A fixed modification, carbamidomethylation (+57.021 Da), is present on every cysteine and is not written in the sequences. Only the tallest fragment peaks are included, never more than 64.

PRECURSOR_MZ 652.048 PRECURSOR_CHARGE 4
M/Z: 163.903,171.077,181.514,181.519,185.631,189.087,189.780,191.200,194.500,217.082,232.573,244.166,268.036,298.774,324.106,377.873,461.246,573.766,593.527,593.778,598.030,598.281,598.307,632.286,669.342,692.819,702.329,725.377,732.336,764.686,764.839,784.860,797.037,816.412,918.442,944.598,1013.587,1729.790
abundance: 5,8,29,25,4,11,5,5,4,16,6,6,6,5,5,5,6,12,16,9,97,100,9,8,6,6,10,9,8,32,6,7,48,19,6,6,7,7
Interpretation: TDPPAFICHYYNFYFAHTAGGR
Certainty: highly likely, 90%
Not ruled out: -
Modifications: only the fixed ones
Theoretical neutral mass: 2604.1645 Da
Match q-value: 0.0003
Precursor neutral mass: 2604.163 Da
Explained peaks: 189.087 (a2), 217.082 (b2), 461.246 (y5), 573.766 (y19^4+), 598.030 (y20^4+), 598.281 (y20^4+ 13C), 598.307 (y6), 669.342 (y7), 702.329 (y12^2+), 732.336 (y18^3+), 764.686 (y19^3+), 797.037 (y20^3+), 816.412 (y8)

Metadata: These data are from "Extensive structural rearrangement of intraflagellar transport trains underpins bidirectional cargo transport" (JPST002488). The sample under study is from Chlamydomonas reinhardtii. The sample: strain: CC-4422 (dhc1b-3, mt+); genotype: dhc1b-3 temperature-sensitive dynein-2 heavy chain mutant; material: cilia; treatment: 34 °C for 10 hours, in situ DSSO cross-linking; medium: Tris-acetate-phosphate (TAP); extract: DSSO cross-linked peptides, size exclusion chromatography fraction; fraction: SEC C4. The proteins underwent trypsin digestion. Analysis was carried out on Orbitrap Eclipse.